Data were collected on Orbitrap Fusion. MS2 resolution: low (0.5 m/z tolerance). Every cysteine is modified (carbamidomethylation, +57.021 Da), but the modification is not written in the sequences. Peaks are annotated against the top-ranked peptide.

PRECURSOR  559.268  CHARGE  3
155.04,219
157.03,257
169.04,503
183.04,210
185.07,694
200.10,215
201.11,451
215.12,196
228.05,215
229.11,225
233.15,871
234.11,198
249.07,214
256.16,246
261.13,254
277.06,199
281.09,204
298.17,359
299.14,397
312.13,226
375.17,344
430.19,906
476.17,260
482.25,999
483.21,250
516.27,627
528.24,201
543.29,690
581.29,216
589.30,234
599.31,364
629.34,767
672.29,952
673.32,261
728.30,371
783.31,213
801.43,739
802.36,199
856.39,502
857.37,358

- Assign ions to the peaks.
  185.07 (y1+), 200.10 (b4++), 281.09 (y2-H2O+), 299.14 (y2+), 312.13 (b3+), 430.19 (y3+), 528.24 (b5+), 543.29 (y4+), 581.29 (b6-H2O+), 599.31 (b6+), 672.29 (y5+), 673.32 (y5+ M+1), 728.30 (b7+), 783.31 (y6-H2O+), 801.43 (y6+), 802.36 (y6+ M+1)

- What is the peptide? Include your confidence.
  TPLSEAEFEEIMNR(+10.01)
Confidence in the match: 99%
Runners-up: none close